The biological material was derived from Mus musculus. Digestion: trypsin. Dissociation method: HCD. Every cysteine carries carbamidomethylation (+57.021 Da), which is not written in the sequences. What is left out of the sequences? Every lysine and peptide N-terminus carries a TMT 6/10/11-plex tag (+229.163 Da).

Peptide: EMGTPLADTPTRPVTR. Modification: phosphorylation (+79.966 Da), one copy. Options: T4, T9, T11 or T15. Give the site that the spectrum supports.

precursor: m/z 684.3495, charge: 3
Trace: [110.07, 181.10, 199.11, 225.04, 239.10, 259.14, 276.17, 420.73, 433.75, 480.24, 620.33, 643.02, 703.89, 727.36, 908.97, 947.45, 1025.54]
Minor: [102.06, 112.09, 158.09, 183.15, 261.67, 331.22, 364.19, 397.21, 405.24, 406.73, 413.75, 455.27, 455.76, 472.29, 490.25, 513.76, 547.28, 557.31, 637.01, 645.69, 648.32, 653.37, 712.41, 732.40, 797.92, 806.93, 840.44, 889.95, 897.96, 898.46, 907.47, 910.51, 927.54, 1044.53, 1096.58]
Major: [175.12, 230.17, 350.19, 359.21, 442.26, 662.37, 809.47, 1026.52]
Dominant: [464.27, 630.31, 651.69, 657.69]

T4, not T9, is consistent with y8++ at 464.27, y12++ at 662.37 and y8 at 927.54. ion(s): y7++ at 413.75, y8++ at 464.27 and y12++ at 662.37 | fits: T4 | does not fit: T11. Looking at y8++ at 464.27, y4 at 472.29 and y12++ at 662.37, the match is with T4, not with T15. EMGT(+79.97)PLADTPTRPVTR, modified at T4.

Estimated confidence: almost certain, 99%
Explained peaks: immonium E 102.06, immonium R-NH3 112.09, y1-NH3 158.09, y1 175.12, TP-H2O internal 181.10, TP internal 199.11, cleaved tag 230.17, y2-NH3 259.14, y2 276.17, a1 331.22, b1 359.21, PLAD internal 397.21, y7-NH3++ 405.24, y7++ 413.75, y4-NH3 455.27, y8-NH3++ 455.76, y8++ 464.27, y4 472.29, b2 490.25, b3 547.28, y10++ 557.31, b4-H3PO4 630.31, precursor-H3PO4+++ 651.69, y12-H2O++ 653.37, y12++ 662.37, y13-H3PO4++ 703.89, y6-NH3 712.41, b5-H3PO4 727.36, y14-H3PO4++ 732.40, y15-H3PO4++ 797.92, y7-NH3 809.47, b6-H3PO4 840.44, y8-NH3 910.51, y8 927.54, y9-NH3 1025.54, b8-H3PO4 1026.52, y10-NH3 1096.58